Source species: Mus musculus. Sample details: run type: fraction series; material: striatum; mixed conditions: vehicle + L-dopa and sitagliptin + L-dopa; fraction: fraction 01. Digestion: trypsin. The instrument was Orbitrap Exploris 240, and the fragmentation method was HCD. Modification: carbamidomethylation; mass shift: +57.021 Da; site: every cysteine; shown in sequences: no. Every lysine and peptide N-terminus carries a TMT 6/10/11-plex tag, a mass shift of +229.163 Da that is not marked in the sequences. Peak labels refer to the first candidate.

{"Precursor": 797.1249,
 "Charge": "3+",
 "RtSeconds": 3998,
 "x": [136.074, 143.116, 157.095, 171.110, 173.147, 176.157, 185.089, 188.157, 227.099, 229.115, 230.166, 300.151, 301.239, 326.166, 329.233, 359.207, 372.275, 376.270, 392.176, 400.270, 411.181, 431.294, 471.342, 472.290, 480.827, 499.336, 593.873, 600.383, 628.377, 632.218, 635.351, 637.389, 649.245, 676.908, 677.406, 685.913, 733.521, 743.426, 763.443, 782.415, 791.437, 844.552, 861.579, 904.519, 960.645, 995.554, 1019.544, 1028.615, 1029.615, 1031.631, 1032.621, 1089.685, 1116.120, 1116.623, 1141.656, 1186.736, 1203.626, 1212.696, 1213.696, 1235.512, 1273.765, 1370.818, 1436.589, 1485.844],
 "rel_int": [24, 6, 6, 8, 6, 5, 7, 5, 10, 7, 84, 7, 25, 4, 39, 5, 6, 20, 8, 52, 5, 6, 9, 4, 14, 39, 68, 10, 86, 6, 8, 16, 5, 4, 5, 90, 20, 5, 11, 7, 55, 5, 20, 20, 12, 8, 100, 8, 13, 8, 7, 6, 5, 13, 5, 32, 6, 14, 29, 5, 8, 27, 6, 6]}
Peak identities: {"136.074": "imm(Y)", "143.116": "int(AV-CO)", "157.095": "int(PS-CO)", "171.110": "int(AV)", "185.089": "int(PS)", "227.099": "int(PE)", "229.115": "int(VE)", "230.166": "intact tag", "300.151": "int(AVE)", "301.239": "a1", "326.166": "int(LDP)", "329.233": "b1", "372.275": "a2", "376.270": "y1", "392.176": "int(VEY)", "400.270": "b2", "411.181": "int(PSPE)", "431.294": "y3++", "471.342": "a3", "480.827": "y4++", "499.336": "b3", "593.873": "y6++", "600.383": "a4", "628.377": "b4", "637.389": "y7++", "676.908": "y8-H2O++", "677.406": "y8-NH3++", "685.913": "y8++", "733.521": "y2", "743.426": "y9++", "763.443": "a5", "791.437": "b5", "844.552": "y3-NH3", "861.579": "y3", "904.519": "b6", "960.645": "y4", "995.554": "y13++", "1019.544": "b7", "1089.685": "y5", "1186.736": "y6", "1203.626": "b9", "1273.765": "y7", "1370.818": "y8", "1485.844": "y9"}
Candidate: VAVEYLDPSPEVQKK (prob. 99%)
Modifications: only the fixed ones | Chemical formula: C101[13C]12H184N21[15N]3O31 | Theoretical neutral mass: 2388.3873 Da | Share of listed intensity explained: 86% | Bond coverage: 14 of 14 | Taxon: Mus musculus | Neutral mass: 2388.353 Da | Order taken from the database: none